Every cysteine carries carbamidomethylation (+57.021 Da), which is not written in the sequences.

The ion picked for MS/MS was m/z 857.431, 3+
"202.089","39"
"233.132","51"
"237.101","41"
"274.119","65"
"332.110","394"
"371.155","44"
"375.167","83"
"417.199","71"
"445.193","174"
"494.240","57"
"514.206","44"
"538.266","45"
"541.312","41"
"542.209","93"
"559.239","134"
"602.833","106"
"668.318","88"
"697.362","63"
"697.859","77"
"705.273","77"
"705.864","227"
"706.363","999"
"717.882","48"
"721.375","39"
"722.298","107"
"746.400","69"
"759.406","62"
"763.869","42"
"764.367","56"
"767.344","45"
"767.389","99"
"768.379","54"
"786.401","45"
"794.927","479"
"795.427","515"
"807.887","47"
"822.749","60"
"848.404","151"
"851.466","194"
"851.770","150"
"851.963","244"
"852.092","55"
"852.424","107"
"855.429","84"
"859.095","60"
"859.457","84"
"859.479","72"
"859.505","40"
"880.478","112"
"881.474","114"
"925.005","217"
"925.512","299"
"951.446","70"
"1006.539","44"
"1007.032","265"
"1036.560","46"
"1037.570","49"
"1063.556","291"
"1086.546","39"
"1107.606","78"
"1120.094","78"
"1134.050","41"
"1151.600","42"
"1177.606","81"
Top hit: SEDINYFIPHVSSNFFVEGLKK
Confidence: 90%
Next best: -
PTMs: none | Elemental formula: C120H176N28O35 | Calculated mass: 2569.2853 Da | Cleavages seen: 9 of 21 | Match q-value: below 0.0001 | Neutral mass: 2569.271 Da | Order not fixed by the main ion series: S1-E2, H10-S13, N14-K22
Peak labels:
| m/z | ion |
|---|---|
| 541.312 | y9^2 |
| 746.400 | y13^2 |
| 794.927 | y14^2 |
| 851.466 | y15^2 |
| 925.005 | y16^2 |
| 1006.539 | y17^2 |
| 1063.556 | y18^2 |
| 1120.094 | y19^2 |
| 1177.606 | y20^2 |
| 332.110 | b3 |
| 445.193 | b4 |
| 559.239 | b5 |
| 722.298 | b6 |
| 1151.600 | y10-NH3 |
| 786.401 | y14-NH3^2 |
| 542.209 | b5-NH3 |
| 705.273 | b6-NH3 |
| 417.199 | a4 |
| 851.770 | prec-NH3^3 |
| 538.266 | int INYF |
| 795.427 | y14^2+i |
| 851.963 | y15^2+i |
| 925.512 | y16^2+i |

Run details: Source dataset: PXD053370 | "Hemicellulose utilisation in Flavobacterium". This sample is of Flavobacterium sp. F52 origin. Peptides were generated by digestion with trypsin. Instrument: Orbitrap Fusion.